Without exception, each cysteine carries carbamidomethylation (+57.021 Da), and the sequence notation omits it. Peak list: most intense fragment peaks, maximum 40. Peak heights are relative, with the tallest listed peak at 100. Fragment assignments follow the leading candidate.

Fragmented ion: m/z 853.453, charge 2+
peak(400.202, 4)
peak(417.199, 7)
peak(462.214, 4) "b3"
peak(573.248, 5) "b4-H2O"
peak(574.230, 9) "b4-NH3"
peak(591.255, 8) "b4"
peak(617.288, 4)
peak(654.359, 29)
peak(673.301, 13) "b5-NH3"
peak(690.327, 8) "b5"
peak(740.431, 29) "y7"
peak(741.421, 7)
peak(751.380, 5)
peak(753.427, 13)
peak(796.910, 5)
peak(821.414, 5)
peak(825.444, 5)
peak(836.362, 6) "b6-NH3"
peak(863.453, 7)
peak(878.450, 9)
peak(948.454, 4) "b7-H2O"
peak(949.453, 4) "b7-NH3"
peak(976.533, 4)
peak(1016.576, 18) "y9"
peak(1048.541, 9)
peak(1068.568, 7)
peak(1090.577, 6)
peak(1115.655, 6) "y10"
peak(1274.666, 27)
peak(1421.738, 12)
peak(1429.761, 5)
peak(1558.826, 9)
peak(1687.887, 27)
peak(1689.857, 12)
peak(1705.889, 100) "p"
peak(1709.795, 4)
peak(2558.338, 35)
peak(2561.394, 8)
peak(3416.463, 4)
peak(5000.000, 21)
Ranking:
1) QWFEVYLPLSAQPK | 90%
Chemical formula: C83H120N18O21
Calculated monoisotopic mass: 1704.8875 Da
Explained intensity: 42%
Backbone bonds with an ion: 4 of 13
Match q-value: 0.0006
Order not shown by the fragments: Q1-F3, Y6-L7, P8-K14

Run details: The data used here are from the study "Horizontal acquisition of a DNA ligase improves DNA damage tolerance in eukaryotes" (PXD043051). The sample was taken from Adineta vaga. Recorded for this sample: material: whole animal soluble protein extract. The digest was prepared with trypsin. Recorded on timsTOF Pro.